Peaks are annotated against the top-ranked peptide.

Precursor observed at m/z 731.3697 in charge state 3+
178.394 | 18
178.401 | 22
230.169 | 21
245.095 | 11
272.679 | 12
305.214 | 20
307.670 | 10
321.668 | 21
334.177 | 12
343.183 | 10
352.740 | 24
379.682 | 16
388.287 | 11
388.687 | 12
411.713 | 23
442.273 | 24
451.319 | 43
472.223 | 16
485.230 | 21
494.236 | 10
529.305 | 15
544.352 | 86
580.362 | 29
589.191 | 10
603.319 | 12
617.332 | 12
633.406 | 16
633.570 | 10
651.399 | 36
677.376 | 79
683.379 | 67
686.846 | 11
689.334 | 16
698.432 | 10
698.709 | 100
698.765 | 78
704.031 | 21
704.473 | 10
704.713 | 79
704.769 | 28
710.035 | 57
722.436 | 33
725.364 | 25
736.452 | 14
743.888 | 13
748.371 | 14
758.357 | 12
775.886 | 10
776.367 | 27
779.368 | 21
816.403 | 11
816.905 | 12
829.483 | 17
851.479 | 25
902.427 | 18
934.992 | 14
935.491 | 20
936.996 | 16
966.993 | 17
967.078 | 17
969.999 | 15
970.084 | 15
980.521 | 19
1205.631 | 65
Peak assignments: 451.319 is y1 +K[+304.2071], 580.362 is y2 +E, 651.399 is y3 +A, 722.436 is y4 +A, 851.479 is y5 +E, 980.521 is y6 +E, 1205.631 is y8 +PQ, 603.319 is y8²⁺, 775.886 is y11²⁺ +PTM[+15.9949], 321.668 is b2²⁺ +[+304.2071]-RT[+79.9663], 494.236 is b5²⁺ +PTM[+15.9949], 743.888 is y11-CH4SO²⁺, 544.352 is b2-H3PO4, 272.679 is b2-H3PO4²⁺, 411.713 is b4-H2O²⁺, 485.230 is b5-H2O²⁺, 686.846 is b9-H3PO4²⁺, 698.709 is precursor-H3PO4³⁺, 710.035 is precursor-CH4SO³⁺, 725.364 is precursor-H2O³⁺, 305.214 is cleaved tag
Peptide: [+304.2071]-RT[+79.9663]PTM[+15.9949]PQEEAAEK[+304.2071] (near certain)
Formula: C77[13C]14H153N20[15N]4O33PS
Matched intensity: 42%
Bond coverage: 8 of 12
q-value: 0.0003
Protein match: Isoform 2 of Cyclin-dependent kinase 12 (CDK12, Q9NYV4-2)
Species: Homo sapiens
Neutral mass: 2191.087 Da

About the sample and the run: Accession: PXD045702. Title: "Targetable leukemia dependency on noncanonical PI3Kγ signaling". The analysed material came from Homo sapiens. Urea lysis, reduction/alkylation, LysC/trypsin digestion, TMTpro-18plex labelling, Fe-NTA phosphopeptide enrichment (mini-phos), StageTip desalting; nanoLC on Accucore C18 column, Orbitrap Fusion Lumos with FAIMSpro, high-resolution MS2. Sample conditions: extract: phosphopeptide enrichment (Fe-NTA). Enzyme: trypsin. The instrument was Orbitrap Fusion Lumos, and the fragmentation method was HCD.